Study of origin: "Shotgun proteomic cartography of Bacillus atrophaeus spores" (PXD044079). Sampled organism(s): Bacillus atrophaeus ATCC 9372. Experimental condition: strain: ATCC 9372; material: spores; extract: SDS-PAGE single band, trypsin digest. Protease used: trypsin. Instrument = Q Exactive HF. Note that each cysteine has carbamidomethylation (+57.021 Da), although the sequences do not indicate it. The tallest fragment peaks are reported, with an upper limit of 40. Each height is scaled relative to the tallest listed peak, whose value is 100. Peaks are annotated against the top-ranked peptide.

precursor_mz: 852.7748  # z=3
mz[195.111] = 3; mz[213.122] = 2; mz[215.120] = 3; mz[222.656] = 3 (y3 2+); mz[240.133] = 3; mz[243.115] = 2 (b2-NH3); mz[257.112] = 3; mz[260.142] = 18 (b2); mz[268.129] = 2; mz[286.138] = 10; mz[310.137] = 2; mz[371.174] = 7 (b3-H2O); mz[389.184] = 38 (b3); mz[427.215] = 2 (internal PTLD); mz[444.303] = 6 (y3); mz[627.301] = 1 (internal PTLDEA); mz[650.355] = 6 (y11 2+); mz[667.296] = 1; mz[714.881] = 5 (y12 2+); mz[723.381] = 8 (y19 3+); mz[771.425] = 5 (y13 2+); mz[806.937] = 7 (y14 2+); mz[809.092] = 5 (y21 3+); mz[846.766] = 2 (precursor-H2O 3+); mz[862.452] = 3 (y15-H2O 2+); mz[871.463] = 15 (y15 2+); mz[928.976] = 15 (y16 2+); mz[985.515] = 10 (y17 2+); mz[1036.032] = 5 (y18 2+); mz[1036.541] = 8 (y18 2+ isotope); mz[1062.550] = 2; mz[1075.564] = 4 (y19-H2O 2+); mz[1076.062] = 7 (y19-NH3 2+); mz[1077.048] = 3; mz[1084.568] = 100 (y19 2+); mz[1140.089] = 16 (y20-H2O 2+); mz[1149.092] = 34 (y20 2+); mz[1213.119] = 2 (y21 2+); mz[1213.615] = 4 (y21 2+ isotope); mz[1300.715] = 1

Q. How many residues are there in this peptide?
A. Peptide length = 22 residues.

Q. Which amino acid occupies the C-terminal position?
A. Arginine, R.

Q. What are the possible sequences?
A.
- MKEPTLDEAIEGQQQVTVDRLR | 99%